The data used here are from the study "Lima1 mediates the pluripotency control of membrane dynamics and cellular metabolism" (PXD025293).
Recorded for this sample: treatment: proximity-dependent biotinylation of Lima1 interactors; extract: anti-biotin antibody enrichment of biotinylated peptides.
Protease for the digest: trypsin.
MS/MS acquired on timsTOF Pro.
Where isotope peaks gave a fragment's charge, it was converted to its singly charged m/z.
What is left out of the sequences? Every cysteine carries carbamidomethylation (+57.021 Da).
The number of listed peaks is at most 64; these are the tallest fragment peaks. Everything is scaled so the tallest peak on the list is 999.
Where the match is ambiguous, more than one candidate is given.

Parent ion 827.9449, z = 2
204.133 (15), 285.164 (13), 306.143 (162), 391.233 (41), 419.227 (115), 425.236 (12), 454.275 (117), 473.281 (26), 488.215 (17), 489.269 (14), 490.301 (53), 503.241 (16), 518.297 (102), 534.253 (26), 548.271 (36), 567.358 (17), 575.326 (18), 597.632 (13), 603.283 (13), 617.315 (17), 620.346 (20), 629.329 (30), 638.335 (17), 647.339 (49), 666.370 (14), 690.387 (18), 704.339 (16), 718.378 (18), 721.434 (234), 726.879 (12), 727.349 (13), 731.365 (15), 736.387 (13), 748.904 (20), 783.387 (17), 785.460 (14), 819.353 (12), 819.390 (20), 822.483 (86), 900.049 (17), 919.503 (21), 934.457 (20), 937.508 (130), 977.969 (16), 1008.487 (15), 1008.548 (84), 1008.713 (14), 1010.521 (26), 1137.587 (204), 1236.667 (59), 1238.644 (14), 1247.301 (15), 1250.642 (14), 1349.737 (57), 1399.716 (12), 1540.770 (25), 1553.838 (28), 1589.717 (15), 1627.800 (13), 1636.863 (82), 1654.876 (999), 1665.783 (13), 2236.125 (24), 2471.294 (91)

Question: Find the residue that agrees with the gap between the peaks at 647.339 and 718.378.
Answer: A difference of 71.039 is observed; it matches alanine (A), residue mass 71.037.

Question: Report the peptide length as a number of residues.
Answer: 16 residues long.

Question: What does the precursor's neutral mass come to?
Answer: 1653.875 Da, i.e. (m/z − 1.00728) × 2.

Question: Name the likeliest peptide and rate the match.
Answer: TGFIVEADTPGIHIGK
Confidence: very strong

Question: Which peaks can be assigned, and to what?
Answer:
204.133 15 y2
285.164 13 unassigned
306.143 162 b3
391.233 41 a4
419.227 115 b4
425.236 12 unassigned
454.275 117 y4
473.281 26 unassigned
488.215 17 unassigned
489.269 14 internal FIVE
490.301 53 a5
503.241 16 unassigned
518.297 102 b5
534.253 26 unassigned
548.271 36 unassigned
567.358 17 y5
575.326 18 internal PGIHIG
597.632 13 unassigned
603.283 13 unassigned
617.315 17 unassigned
620.346 20 unassigned
629.329 30 b6-H2O
638.335 17 unassigned
647.339 49 b6
666.370 14 y13-H2O²⁺
690.387 18 unassigned
704.339 16 unassigned
718.378 18 b7
721.434 234 y7
726.879 12 unassigned
727.349 13 unassigned
731.365 15 unassigned
736.387 13 unassigned
748.904 20 y14²⁺
783.387 17 unassigned
785.460 14 unassigned
819.353 12 unassigned
819.390 20 unassigned
822.483 86 y8
900.049 17 unassigned
919.503 21 y9-H2O
934.457 20 b9
937.508 130 y9
977.969 16 unassigned
1008.487 15 unassigned
1008.548 84 y10
1008.713 14 unassigned
1010.521 26 unassigned
1137.587 204 y11
1236.667 59 y12
1238.644 14 unassigned
1247.301 15 unassigned
1250.642 14 unassigned
1349.737 57 y13
1399.716 12 unassigned
1540.770 25 unassigned
1553.838 28 y15
1589.717 15 unassigned
1627.800 13 unassigned
1636.863 82 unassigned
1654.876 999 prec
1665.783 13 unassigned
2236.125 24 unassigned
2471.294 91 unassigned

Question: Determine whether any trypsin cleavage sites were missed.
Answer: None present.

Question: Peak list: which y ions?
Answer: y2, y4, y5, y7, y8, y9, y10, y11, y12, y13, y14 and y15.

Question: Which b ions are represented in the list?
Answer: b3, b4, b5, b6, b7 and b9.